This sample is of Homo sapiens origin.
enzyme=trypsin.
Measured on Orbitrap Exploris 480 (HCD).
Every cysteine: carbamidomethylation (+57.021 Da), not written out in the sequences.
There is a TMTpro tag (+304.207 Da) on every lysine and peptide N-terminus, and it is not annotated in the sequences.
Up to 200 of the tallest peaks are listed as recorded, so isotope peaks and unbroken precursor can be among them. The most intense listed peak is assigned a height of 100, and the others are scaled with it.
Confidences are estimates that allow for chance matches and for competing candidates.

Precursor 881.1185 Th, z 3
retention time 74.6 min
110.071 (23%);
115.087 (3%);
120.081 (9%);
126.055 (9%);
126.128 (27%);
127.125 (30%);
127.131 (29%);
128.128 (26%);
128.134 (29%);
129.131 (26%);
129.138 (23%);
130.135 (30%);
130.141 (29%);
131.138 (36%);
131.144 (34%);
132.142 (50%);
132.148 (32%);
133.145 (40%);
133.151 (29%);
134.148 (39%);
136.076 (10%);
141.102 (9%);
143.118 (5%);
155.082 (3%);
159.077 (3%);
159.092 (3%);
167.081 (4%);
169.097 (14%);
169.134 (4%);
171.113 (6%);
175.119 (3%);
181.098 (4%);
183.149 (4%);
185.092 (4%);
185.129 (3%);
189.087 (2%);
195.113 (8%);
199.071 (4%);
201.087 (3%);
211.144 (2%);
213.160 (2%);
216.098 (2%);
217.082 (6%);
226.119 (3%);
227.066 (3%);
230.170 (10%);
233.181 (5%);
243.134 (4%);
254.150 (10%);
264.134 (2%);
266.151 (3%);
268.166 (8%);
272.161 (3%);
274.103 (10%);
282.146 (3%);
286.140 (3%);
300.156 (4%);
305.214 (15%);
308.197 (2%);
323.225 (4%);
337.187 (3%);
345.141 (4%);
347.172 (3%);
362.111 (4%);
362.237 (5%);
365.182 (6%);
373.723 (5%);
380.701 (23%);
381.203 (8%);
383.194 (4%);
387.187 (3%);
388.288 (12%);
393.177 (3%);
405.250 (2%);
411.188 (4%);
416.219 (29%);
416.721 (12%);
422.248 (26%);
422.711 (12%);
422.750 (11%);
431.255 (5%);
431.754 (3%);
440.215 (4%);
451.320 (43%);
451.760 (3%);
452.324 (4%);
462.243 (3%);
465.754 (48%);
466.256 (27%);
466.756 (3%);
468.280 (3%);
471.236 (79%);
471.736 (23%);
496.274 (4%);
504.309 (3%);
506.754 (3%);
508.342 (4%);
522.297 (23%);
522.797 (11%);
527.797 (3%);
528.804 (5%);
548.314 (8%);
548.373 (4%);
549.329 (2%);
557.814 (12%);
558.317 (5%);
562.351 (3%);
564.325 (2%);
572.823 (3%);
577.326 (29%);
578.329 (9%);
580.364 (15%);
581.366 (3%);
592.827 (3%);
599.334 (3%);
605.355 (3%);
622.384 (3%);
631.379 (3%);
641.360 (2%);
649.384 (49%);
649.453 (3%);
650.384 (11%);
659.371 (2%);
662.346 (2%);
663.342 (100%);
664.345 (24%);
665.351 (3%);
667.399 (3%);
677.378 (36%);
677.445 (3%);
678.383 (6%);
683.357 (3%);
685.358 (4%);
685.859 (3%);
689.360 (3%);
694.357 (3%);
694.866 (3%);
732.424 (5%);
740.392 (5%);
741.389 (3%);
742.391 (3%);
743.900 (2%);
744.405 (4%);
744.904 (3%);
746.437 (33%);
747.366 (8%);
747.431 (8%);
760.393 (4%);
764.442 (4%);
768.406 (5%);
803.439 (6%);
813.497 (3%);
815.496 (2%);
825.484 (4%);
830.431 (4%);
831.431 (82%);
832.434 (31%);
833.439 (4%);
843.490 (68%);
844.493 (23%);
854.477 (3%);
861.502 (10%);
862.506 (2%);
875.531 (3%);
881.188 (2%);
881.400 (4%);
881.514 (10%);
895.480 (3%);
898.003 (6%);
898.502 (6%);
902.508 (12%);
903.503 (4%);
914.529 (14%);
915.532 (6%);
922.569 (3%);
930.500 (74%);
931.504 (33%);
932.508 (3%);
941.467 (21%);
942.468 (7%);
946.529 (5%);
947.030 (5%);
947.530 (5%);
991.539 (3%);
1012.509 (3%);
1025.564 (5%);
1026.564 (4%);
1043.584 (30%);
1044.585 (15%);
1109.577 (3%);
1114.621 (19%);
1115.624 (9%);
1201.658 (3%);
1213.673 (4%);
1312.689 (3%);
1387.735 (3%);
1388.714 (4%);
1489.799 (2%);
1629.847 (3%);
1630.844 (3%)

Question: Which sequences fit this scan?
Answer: GWDPAVLASEGLEAPPS[Phospho]EK, 99%

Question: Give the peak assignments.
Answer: b3+ (663.342) | b5+ (831.431) | y5++ (471.236) | b6+ (930.500) | y5-H3PO4+ (843.490) | tag reporter (132.142) | y3-H3PO4+ (649.384) | y1+ (451.320) | tag reporter (133.145) | tag reporter (134.148) | tag reporter (131.138) | tag reporter (131.144) | y4-H3PO4+ (746.437) | b6+ iso1 (931.504) | tag reporter (132.148) | b5+ iso1 (832.434) | tag reporter (130.135) | tag reporter (127.125) | b7+ (1043.584) | tag reporter (128.134) | tag reporter (130.141) | tag reporter (127.131) | tag reporter (133.151) | tag reporter (126.128) | y5-H3PO4++ (422.248) | tag reporter (128.128) | tag reporter (129.131) | b3+ iso1 (664.345) | y5++ iso1 (471.736) | y5-H3PO4+ iso1 (844.493) | tag reporter (129.138) | y5+ (941.467) | b8+ (1114.621) | y2+ (580.364) | tag ion (305.214) | b7+ iso1 (1044.585) | y6-H3PO4+ (914.529) | int. PA (169.097) | y4++ (422.711) | a6+ (902.508) | y5-H3PO4++ iso1 (422.750) | y3-H3PO4+ iso1 (650.384) | int. LAS-H2O (254.150) | int. SEG (274.103) | b8+ iso1 (1115.624) | int. PA-CO (141.102) | y3+ (747.366) | b2+ (548.314) | int. PP (195.113) | int. PAV (268.166) | y5+ iso1 (942.468) | y6-H3PO4+ iso1 (915.532) | int. AV (171.113) | y3-H2O++ (365.182) | a5+ (803.439) | int. SE (217.082) | y4-H3PO4++ (373.723) | b7-H2O+ (1025.564) | int. AV-CO (143.118) | b1+ (362.237) | int. EGL (300.156) | int. LE (243.134) | b7-H2O+ iso1 (1026.564) | b4+ (760.393) | a6+ iso1 (903.503) | int. DPAV (383.194) | int. ASEG (345.141) | int. SE-H2O (199.071) | b5+ iso2 (833.439) | int. PPS[Phospho] (362.111) | y1+ iso1 (452.324) | y9-H3PO4+ (1213.673) | int. AS (159.077) | y2-H2O+ (562.351) | int. EGL-H2O (282.146) | int. LAS (272.161) | int. APP (266.151) | y6++ (506.754) | int. SEGL (387.187) | y2+ iso1 (581.366) | y6+ (1012.509) | b4-H2O+ (742.391) | b13+ iso1 (1630.844) | imm(W) (159.092) | b10-H2O+ (1312.689) | b13+ (1629.847) | b3+ iso2 (665.351) | b6+ iso2 (932.508) | int. EA (201.087) | int. LA (185.129) | b9+ (1201.658) | int. VL (213.160) | int. SE-CO (189.087)

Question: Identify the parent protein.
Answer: Nestin (NES, P48681), residues 1331 to 1349.

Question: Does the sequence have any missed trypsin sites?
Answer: None were missed.

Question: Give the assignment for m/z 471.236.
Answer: Assignment for m/z 471.236: y5++, i.e. the last 5 residues (PPSEK), charge 2+.